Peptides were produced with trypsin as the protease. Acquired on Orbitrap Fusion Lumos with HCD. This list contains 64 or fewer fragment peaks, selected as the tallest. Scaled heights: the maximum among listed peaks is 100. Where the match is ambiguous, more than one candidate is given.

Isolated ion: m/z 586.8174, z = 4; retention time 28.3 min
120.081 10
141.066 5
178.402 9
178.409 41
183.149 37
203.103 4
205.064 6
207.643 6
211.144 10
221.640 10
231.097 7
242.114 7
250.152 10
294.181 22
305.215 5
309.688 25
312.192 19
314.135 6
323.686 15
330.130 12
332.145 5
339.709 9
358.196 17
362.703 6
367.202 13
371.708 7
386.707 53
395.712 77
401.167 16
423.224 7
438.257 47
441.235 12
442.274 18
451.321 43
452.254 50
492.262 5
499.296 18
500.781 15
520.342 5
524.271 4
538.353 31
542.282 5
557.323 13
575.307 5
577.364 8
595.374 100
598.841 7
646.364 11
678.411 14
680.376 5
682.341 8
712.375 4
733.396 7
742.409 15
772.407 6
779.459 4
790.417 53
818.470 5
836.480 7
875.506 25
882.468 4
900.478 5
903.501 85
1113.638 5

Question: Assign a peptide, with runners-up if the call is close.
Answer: [+304.2071]-HGFSGIPITETGTM[+15.9949]GSK[+304.2071] (0.99)

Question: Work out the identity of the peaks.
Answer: y_3 at 595.374 | b_6 at 903.501 | b_5(2+) at 395.712 | b_5-18(2+) at 386.707 | b_5 at 790.417 | b_6(2+) at 452.254 | y_1 at 451.321 | internal IP-28 at 183.149 | y_2 at 538.353 | a_6 at 875.506 | internal PIT-18 at 294.181 | internal PIT at 312.192 | b_2 at 499.296 | b_1 at 442.274 | b_4-18(2+) at 358.196 | b_3(2+) at 323.686 | y_4 at 742.409 | b_7(2+) at 500.781 | y_4-64 at 678.411 | b_4(2+) at 367.202 | b_8(2+) at 557.323 | internal PITE at 441.235 | b_3 at 646.364 | b_1(2+) at 221.640 | Imm-F at 120.081 | internal IP at 211.144 | b_2(2+) at 250.152 | y_4-64(2+) at 339.709 | y_3-18 at 577.364 | internal TE at 231.097 | b_4 at 733.396 | b_9-18(2+) at 598.841 | y_4(2+) at 371.708 | y_6-64 at 836.480 | internal TET-18 at 314.135 | internal M[+15.9949]G at 205.064 | y_4-18(2+) at 362.703 | b_5-18 at 772.407 | whole tag at 305.215 | y_7-18(2+) at 492.262 | internal PITET at 542.282 | b_8 at 1113.638 | y_2-18 at 520.342 | internal TET at 332.145 | y_6 at 900.478 | y_11-18(2+) at 712.375 | internal TE-28 at 203.103 | y_6-18 at 882.468 | y_5-64 at 779.459